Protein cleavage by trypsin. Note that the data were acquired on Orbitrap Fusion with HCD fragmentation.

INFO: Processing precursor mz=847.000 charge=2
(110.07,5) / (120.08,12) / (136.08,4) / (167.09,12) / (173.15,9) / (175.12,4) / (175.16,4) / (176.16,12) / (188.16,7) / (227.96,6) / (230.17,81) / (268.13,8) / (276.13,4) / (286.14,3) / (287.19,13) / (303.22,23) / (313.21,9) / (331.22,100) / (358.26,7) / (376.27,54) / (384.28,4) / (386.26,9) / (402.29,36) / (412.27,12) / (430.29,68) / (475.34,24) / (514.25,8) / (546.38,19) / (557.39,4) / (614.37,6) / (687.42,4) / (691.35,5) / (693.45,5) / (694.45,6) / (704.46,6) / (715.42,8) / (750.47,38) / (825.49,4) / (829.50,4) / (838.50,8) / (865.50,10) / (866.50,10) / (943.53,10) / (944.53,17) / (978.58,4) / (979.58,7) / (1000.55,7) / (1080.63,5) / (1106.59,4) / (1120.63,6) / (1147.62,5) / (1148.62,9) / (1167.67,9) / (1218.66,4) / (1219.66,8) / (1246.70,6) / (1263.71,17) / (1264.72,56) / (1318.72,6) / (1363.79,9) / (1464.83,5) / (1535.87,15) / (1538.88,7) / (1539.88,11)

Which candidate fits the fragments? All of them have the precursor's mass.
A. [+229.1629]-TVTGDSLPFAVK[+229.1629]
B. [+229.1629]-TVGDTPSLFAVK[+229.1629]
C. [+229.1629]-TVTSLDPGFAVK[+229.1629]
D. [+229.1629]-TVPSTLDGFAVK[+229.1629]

Best fit: D
Totals of matched b and y ions: 10 for A, 10 for B, 12 for C and 16 for D.

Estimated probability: 99%
Annotated peaks: F immonium (120.08); cleaved tag (230.17); internal-PST-18 (268.13); internal-GFA (276.13); internal-PST (286.14); a1 (303.22); b1 (331.22); y1-18 (358.26); y1 (376.27); a2 (402.29); b2-18 (412.27); b2 (430.29); y2 (475.34); internal-PSTLD (514.25); y3 (546.38); b4 (614.37); a5 (687.42); y4 (693.45); b5 (715.42); y5 (750.47); y6 (865.50); y6 M+1 (866.50); b7 (943.53); y7 (978.58); b8 (1000.55); b9 (1147.62); b10 (1218.66); y10 (1263.71)